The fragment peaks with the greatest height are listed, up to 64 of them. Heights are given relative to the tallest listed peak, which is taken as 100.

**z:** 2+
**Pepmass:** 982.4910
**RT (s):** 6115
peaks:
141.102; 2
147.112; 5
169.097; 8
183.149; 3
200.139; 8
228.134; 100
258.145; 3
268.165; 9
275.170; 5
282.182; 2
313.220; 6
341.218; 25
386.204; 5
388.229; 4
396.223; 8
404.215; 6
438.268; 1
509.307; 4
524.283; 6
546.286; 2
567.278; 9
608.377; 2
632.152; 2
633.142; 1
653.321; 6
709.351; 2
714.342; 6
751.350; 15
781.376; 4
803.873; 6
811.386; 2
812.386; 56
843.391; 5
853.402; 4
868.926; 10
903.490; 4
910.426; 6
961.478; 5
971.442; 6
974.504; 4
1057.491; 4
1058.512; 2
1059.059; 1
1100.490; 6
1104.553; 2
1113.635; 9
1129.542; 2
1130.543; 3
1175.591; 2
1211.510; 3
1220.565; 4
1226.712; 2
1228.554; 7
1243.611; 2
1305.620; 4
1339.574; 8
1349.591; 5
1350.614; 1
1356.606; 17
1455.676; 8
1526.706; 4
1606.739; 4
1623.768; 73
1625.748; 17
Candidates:
- [+43.0058]-ALLPAVQQEQEFYEQK (99%)
Molecular formula: C88H134N22O29
Theoretical neutral mass: 1962.9687 Da
Mass error: -0.6 ppm
Backbone bonds with an ion: 14 of 15
Source protein: E3 ubiquitin-protein ligase RNF216 (RNF216, Q9NWF9)
Location: 470-485
Residues the ladder does not order: A1-L2
Ions assigned: internal-PA-CO 141.102 | y(1) 147.112 | internal-PA 169.097 | a(2) 200.139 | b(2) 228.134 | y(2)-NH3 258.145 | internal-PAV 268.165 | y(2) 275.170 | internal-LPA 282.182 | a(3) 313.220 | b(3) 341.218 | y(3)-H2O 386.204 | internal-PAVQ 396.223 | y(3) 404.215 | b(4) 438.268 | b(5) 509.307 | internal-PAVQQ 524.283 | y(4) 567.278 | b(6) 608.377 | internal-PAVQQE 653.321 | y(5) 714.342 | y(13)-NH3++ 803.873 | y(13)++ 812.386 | y(6) 843.391 | y(14)++ 868.926 | y(7) 971.442 | y(8) 1100.490 | b(10)-NH3 1104.553 | y(9)-NH3 1211.510 | y(9) 1228.554 | y(10)-NH3 1339.574 | y(10) 1356.606 | y(11) 1455.676 | y(12) 1526.706 | y(13)-NH3 1606.739 | y(13) 1623.768

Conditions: Species of origin: Homo sapiens. Sample conditions: strain: U2OS; treatment: untreated; time: 0 h; extract: His10-SUMO-2 conjugate purification (denaturing). The protease here was trypsin. Which fragmentation method? HCD.